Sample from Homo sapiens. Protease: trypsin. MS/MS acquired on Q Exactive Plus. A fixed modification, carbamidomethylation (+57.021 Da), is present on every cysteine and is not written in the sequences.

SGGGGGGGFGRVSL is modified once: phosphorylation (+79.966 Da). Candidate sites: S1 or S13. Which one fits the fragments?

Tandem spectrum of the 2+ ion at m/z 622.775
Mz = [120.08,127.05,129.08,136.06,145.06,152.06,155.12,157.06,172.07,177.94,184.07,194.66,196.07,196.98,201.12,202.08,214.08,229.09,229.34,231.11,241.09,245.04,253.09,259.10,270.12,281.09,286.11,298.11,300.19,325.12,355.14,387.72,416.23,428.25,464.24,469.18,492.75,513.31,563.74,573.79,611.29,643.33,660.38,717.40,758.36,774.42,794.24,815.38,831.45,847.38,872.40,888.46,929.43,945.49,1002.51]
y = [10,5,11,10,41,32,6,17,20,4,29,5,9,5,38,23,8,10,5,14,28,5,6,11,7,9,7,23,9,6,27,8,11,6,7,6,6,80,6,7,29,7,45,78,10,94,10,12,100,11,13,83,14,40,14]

The assignment to S13 agrees with b2 at 145.06, b3 at 202.08 and y5 at 611.29, while the assignment to S1 does not. The modification sits at S13, so the peptide is SGGGGGGGFGRVS(+79.97)L.

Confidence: 99%
Peak identities:
120.08,immonium F
127.05,b2-H2O
145.06,b2
172.07,int. GGG
184.07,b3-H2O
202.08,b3
229.09,int. GGGG
231.11,a4
241.09,b4-H2O
259.10,b4
281.09,y2-H2O
298.11,b5-H2O
300.19,y3-H3PO4
355.14,b6-H2O
387.72,y8-H3PO4(2+)
416.23,y9-H3PO4(2+)
469.18,b8-H2O
513.31,y5-H3PO4
573.79,precursor-H3PO4(2+)
611.29,y5
660.38,y6-H3PO4
717.40,y7-H3PO4
758.36,y6
774.42,y8-H3PO4
815.38,y7
831.45,y9-H3PO4
847.38,b11
872.40,y8
888.46,y10-H3PO4
929.43,y9
945.49,y11-H3PO4
1002.51,y12-H3PO4